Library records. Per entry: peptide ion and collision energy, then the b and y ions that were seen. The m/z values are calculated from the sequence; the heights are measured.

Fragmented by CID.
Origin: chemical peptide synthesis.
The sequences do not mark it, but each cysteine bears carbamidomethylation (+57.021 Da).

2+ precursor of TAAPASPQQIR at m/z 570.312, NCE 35
173.092 : 2 = b2; 175.119 : 1 = y1; 244.129 : 4 = b3; 288.203 : 1 = y2;
321.190 : 1 = y5++; 341.182 : 1 = b4; 364.706 : 1 = y6++; 400.225 : 1 = y7++;
412.219 : 2 = b5; 416.262 : 1 = y3; 448.751 : 100 = y8++; 484.270 : 42 = y9++;
499.251 : 5 = b6; 519.788 : 1 = y10++; 544.320 : 1 = y4; 596.304 : 1 = b7;
641.373 : 10 = y5; 724.362 : 1 = b8; 728.405 : 8 = y6; 799.442 : 2 = y7;
852.421 : 1 = b9; 896.495 : 16 = y8; 965.505 : 1 = b10; 967.532 : 1 = y9;
1038.569 : 1 = y10

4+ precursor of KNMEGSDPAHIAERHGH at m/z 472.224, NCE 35
156.077 : 2 = y1; 169.424 : 1 = y4+++; 175.582 : 1 = y3++; 212.438 : 1 = y5+++;
213.098 : 1 = y2; 236.117 : 1 = y6+++; 243.145 : 1 = b2; 252.118 : 1 = b4++;
253.633 : 1 = y4++; 273.812 : 1 = y7+++; 280.628 : 1 = b5++; 318.154 : 1 = y5++;
319.499 : 7 = y8+++; 324.145 : 1 = b6++; 343.178 : 1 = y9+++; 350.157 : 1 = y3;
353.673 : 1 = y6++; 356.491 : 1 = b10+++; 374.186 : 1 = b3; 375.528 : 100 = y10+++;
381.658 : 1 = b7++; 394.185 : 1 = b11+++; 410.215 : 8 = y7++; 413.871 : 3 = y11+++;
417.864 : 1 = b12+++; 430.184 : 1 = b8++; 442.881 : 2 = y12+++; 460.879 : 2 = b13+++;
461.889 : 2 = y13+++; 465.703 : 1 = b9++; 478.744 : 6 = y8++; 503.228 : 2 = b4;
506.258 : 1 = y4; 514.263 : 4 = y9++; 534.232 : 2 = b10++; 548.583 : 3 = y15+++;
558.599 : 1 = b15+++; 560.250 : 2 = b5; 562.789 : 19 = y10++; 586.597 : 6 = y16+++;
590.774 : 1 = b11++; 620.302 : 5 = y11++; 626.293 : 1 = b12++; 635.301 : 1 = y5;
647.282 : 1 = b6; 663.819 : 1 = y12++; 690.814 : 1 = b13++; 692.329 : 12 = y13++;
706.338 : 3 = y6; 756.851 : 12 = y14++; 762.309 : 21 = b7; 768.865 : 1 = b14++;
819.422 : 1 = y7; 822.371 : 1 = y15++; 837.394 : 1 = b15++; 859.361 : 1 = b8;
865.905 : 1 = b16++; 879.392 : 1 = y16++; 930.399 : 1 = b9; 956.481 : 1 = y8;
1027.518 : 1 = y9; 1124.571 : 1 = y10

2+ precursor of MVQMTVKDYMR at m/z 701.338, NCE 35
231.116 : 7 = b2; 306.159 : 4 = y2; 356.676 : 3 = y5++; 359.175 : 38 = b3;
406.210 : 2 = y6++; 409.717 : 1 = b7++; 456.734 : 6 = y7++; 467.230 : 1 = b8++;
469.223 : 100 = y3; 490.215 : 8 = b4; 522.254 : 8 = y8++; 584.250 : 65 = y4;
586.284 : 58 = y9++; 591.263 : 13 = b5; 635.818 : 38 = y10++; 690.331 : 6 = b6;
712.345 : 68 = y5; 811.413 : 55 = y6; 818.426 : 2 = b7; 912.461 : 99 = y7;
933.453 : 69 = b8; 1043.501 : 90 = y8; 1096.517 : 5 = b9; 1171.560 : 36 = y9;
1227.557 : 11 = b10; 1270.628 : 2 = y10

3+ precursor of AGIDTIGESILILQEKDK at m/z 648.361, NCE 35
242.150 : 4 = b3; 260.142 : 1 = y4++; 262.140 : 1 = y2; 324.172 : 1 = y5++;
357.177 : 5 = b4; 390.235 : 1 = y3; 437.256 : 1 = y7++; 458.225 : 3 = b5;
493.798 : 1 = y8++; 519.277 : 1 = y4; 550.340 : 1 = y9++; 571.309 : 5 = b6;
593.856 : 2 = y10++; 628.330 : 1 = b7; 658.377 : 3 = y11++; 686.888 : 30 = y12++;
743.430 : 12 = y13++; 757.373 : 1 = b8; 760.420 : 1 = y6; 793.954 : 36 = y14++;
851.467 : 100 = y15++; 873.504 : 1 = y7; 898.986 : 5 = b17++; 908.009 : 15 = y16++;
936.520 : 10 = y17++; 957.489 : 1 = b10; 986.588 : 1 = y8; 1070.573 : 1 = b11;
1099.672 : 1 = y9; 1183.657 : 1 = b12; 1186.704 : 1 = y10; 1296.741 : 1 = b13;
1315.747 : 1 = y11; 1372.768 : 1 = y12; 1424.800 : 1 = b14; 1485.852 : 1 = y13;
1553.842 : 1 = b15

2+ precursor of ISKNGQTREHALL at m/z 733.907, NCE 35
245.186 : 1 = y2; 316.223 : 1 = y3; 329.218 : 1 = b3; 365.198 : 1 = b7++;
420.240 : 1 = y7++; 443.249 : 2 = b8++; 443.261 : 2 = b4; 453.282 : 2 = y4;
500.283 : 1 = b5; 569.802 : 3 = y10++; 576.299 : 10 = b10++; 582.325 : 2 = y5;
611.818 : 41 = b11++; 628.341 : 4 = b6; 633.849 : 19 = y11++; 668.360 : 100 = b12++;
677.365 : 24 = y12++; 738.426 : 1 = y6; 839.473 : 5 = y7; 885.490 : 3 = b8;
967.532 : 2 = y8; 1014.533 : 6 = b9; 1024.553 : 7 = y9; 1138.596 : 9 = y10;
1151.592 : 2 = b10; 1222.629 : 2 = b11; 1266.691 : 1 = y11; 1353.723 : 1 = y12

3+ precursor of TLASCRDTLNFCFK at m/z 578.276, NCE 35
215.139 : 6 = b2; 286.176 : 1 = b3; 294.181 : 1 = y2; 301.144 : 1 = y4++;
345.174 : 1 = b6++; 358.165 : 1 = y5++; 373.208 : 1 = b4; 402.687 : 1 = b7++;
414.707 : 1 = y6++; 453.211 : 1 = b8++; 454.212 : 1 = y3; 465.231 : 1 = y7++;
509.753 : 1 = b9++; 533.239 : 1 = b5; 566.774 : 4 = b10++; 600.795 : 1 = y9++;
601.280 : 1 = y4; 640.309 : 1 = b11++; 680.810 : 3 = y10++; 689.340 : 1 = b6;
715.323 : 4 = y5; 720.324 : 1 = b12++; 724.326 : 13 = y11++; 759.845 : 100 = y12++;
793.858 : 1 = b13++; 804.367 : 1 = b7; 816.387 : 1 = y13++; 828.407 : 1 = y6;
905.415 : 1 = b8; 929.455 : 1 = y7; 1018.499 : 1 = b9; 1044.482 : 1 = y8;
1132.542 : 1 = b10

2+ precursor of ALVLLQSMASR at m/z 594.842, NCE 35
175.119 : 3 = y1; 185.128 : 8 = b2; 262.151 : 23 = y2; 276.134 : 1 = y5++;
284.197 : 34 = b3; 333.188 : 55 = y3; 340.163 : 1 = y6++; 396.705 : 3 = y7++;
397.281 : 41 = b4; 453.247 : 7 = y8++; 464.229 : 79 = y4; 502.781 : 53 = y9++;
510.365 : 79 = b5; 551.261 : 98 = y5; 559.324 : 3 = y10++; 638.424 : 57 = b6;
679.319 : 100 = y6; 725.456 : 55 = b7; 792.403 : 70 = y7; 856.496 : 40 = b8;
905.487 : 62 = y8; 927.533 : 32 = b9; 1004.556 : 14 = y9; 1014.565 : 10 = b10

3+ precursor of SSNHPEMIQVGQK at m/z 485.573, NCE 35
138.089 : 1 = y2++; 147.113 : 5 = y1; 175.071 : 8 = b2; 216.134 : 4 = y4++;
262.117 : 1 = b5++; 275.171 : 2 = y2; 280.164 : 10 = y5++; 289.114 : 1 = b3;
326.638 : 6 = b6++; 332.193 : 52 = y3; 336.706 : 16 = y6++; 392.158 : 25 = b7++;
402.226 : 9 = y7++; 426.173 : 13 = b4; 431.261 : 90 = y4; 448.700 : 41 = b8++;
466.747 : 7 = y8++; 512.729 : 66 = b9++; 515.273 : 28 = y9++; 523.226 : 1 = b5;
559.320 : 95 = y5; 562.264 : 23 = b10++; 583.803 : 2 = y10++; 590.774 : 5 = b11++;
640.824 : 100 = y11++; 652.269 : 11 = b6; 654.804 : 16 = b12++; 672.404 : 21 = y6;
684.340 : 19 = y12++; 783.309 : 48 = b7; 803.444 : 5 = y7; 896.393 : 18 = b8;
1024.452 : 7 = b9; 1029.540 : 1 = y9; 1123.520 : 1 = b10; 1180.542 : 1 = b11

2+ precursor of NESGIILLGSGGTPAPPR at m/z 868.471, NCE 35
272.172 : 1 = y2; 331.125 : 1 = b3; 369.224 : 53 = y3; 388.146 : 1 = b4;
420.222 : 1 = y9++; 440.262 : 2 = y4; 448.733 : 1 = y10++; 501.230 : 6 = b5;
505.275 : 1 = y11++; 537.314 : 58 = y5; 561.817 : 1 = y12++; 614.314 : 9 = b6;
618.359 : 1 = y13++; 638.362 : 21 = y6; 695.383 : 19 = y7; 703.412 : 2 = y15++;
727.398 : 15 = b7; 746.928 : 4 = y16++; 752.405 : 48 = y8; 839.437 : 34 = y9;
840.483 : 49 = b8; 896.458 : 100 = y10; 897.504 : 19 = b9; 984.536 : 25 = b10;
1009.543 : 35 = y11; 1041.557 : 8 = b11; 1098.579 : 17 = b12; 1122.627 : 30 = y12;
1199.627 : 54 = b13; 1235.711 : 25 = y13; 1296.679 : 4 = b14; 1348.795 : 1 = y14;
1367.717 : 73 = b15; 1405.816 : 2 = y15; 1492.848 : 3 = y16; 1561.822 : 1 = b17